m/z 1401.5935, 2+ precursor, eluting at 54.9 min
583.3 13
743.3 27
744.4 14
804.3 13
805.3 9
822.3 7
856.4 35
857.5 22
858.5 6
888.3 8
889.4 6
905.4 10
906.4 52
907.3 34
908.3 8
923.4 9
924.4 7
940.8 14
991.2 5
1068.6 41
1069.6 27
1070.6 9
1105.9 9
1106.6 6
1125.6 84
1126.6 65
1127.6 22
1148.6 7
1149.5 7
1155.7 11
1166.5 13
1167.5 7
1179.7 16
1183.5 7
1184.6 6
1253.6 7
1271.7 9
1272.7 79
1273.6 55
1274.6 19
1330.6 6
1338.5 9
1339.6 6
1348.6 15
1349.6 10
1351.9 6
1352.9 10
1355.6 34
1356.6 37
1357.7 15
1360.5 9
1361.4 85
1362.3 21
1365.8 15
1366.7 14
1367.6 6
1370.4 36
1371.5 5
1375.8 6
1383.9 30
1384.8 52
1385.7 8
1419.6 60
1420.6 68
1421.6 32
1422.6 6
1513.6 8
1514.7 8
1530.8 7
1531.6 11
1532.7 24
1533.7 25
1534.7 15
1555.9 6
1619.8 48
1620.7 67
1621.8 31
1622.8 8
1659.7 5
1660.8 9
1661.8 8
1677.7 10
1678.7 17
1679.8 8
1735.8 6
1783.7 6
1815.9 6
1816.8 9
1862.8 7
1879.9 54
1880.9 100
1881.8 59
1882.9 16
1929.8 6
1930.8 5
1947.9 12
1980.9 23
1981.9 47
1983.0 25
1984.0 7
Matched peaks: {"y(5)": 583.3, "y(6)": 743.3, "y(6) iso1": 744.4, "b(8)-H2O": 804.3, "b(8)": 822.3, "y(7)": 856.4, "y(7) iso1": 857.5, "b(9)-H2O": 905.4, "b(9)-NH3": 906.4, "b(9)-NH3 iso1": 907.3, "b(9)": 923.4, "y(17)^2": 991.2, "y(9)": 1068.6, "y(9) iso1": 1069.6, "y(20)^2": 1105.9, "y(10)": 1125.6, "y(10) iso1": 1126.6, "b(11)-NH3": 1166.5, "b(11)-NH3 iso1": 1167.5, "b(11)": 1183.5, "b(11) iso1": 1184.6, "b(12)-NH3": 1253.6, "y(11)": 1272.7, "y(11) iso1": 1273.6, "y(12)": 1419.6, "b(14)-NH3": 1513.6, "y(13)-H2O": 1514.7, "b(14)": 1530.8, "y(13)": 1532.7, "y(13) iso1": 1533.7, "y(14)": 1619.8, "b(15)-H2O": 1659.7, "b(15)-NH3": 1660.8, "b(15)-NH3 iso1": 1661.8, "b(15)": 1677.7, "y(16)-NH3": 1862.8, "y(16)": 1879.9, "b(18)-NH3": 1929.8, "b(18)-NH3 iso1": 1930.8, "y(17)": 1980.9}
Sequence: QMGEFGGDTPYSIM[+15.9949]FGPDIC[+57.0215]GYSTR (prob. 99%)
Formula: C121H176N30O41S3 | Mass error: -1.7 ppm | Explained intensity: 45% | Residues the ladder does not order: Q1-F5, G6-D8, P10-Y11, P17-D18, G21-R25

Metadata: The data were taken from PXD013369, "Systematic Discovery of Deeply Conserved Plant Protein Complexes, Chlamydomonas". Derived from Chlamydomonas reinhardtii. Protease: trypsin. Fragmentation technique: CID. Fragment masses are of low resolution, good to about 0.5 m/z.